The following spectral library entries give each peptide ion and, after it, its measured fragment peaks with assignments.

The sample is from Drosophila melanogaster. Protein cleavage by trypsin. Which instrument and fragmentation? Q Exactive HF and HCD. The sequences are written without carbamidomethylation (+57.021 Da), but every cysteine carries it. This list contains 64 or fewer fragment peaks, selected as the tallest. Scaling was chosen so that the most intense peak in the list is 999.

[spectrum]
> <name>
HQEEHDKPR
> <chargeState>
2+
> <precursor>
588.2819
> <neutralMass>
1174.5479
ProductMz	I	ion
83.029	61
91.738	59
98.805	58
110.072	999	immonium H
118.312	78
118.323	84
118.335	58
126.237	71
126.296	74
129.103	119
139.086	69
152.808	56
154.227	71
154.337	62
155.093	245
167.082	117
175.120	235	y1
190.610	57
220.419	825
230.095	129
244.167	108
246.157	93
249.099	261	b2-NH3
266.125	372	b2
272.172	293	y2
331.199	375
360.129	63
400.267	589	y3
428.249	138
510.747	223	y8-H2O++
511.241	351	y8-NH3++
515.297	68	y4
518.241	133
519.758	82	y8++
570.274	265
571.262	391
652.353	117	y5
776.287	131	b6
779.831	72
781.402	208	y6
902.774	61
910.438	618	y7
1038.483	221	y8
1039.502	107
Reliability: 99%

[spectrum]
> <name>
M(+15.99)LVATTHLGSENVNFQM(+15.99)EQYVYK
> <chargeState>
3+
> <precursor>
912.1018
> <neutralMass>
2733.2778
ProductMz	I	ion
197.128	82	b2-CH4SO
216.098	81
233.132	999	a2
261.126	549	b2
268.167	55
273.665	46
274.228	63
276.134	46	internal-FQ
296.197	218	b3-CH4SO
302.769	65
310.176	569	y2
360.195	743	b3
409.245	199	y3
417.547	82
417.608	73
516.174	47
524.285	48
572.306	286	y4
603.800	55
608.769	46
616.714	46
626.287	55	y9++
635.806	141	b12++
685.840	46
700.362	78	y5
742.867	67
751.302	46
758.313	57
829.403	174	y6
840.394	58
841.384	47
883.464	77	b8
894.429	73
940.472	54
976.453	314	y7
977.437	89
1009.450	50	b18-NH3++
1010.493	272
1023.491	85
1027.511	54	b10
1040.500	84	y8-CH4SO
1074.529	49
1087.479	150	y8-NH3
1104.518	244	y8
1105.502	67
1106.517	68
1109.542	60
1156.553	69	b11
1187.572	92	y9-CH4SO
1188.563	155
1206.596	82
1251.561	158	y9
1270.602	190	b12
1271.615	199	b12 isotope
1284.546	59
1301.613	156	y10-CH4SO
1305.662	58
1365.613	240	y10
1369.667	57	b13
1370.661	77	b13 isotope
1483.722	73	b14
1578.709	52	y12
1670.399	160
1851.839	57	y15
Reliability: 99%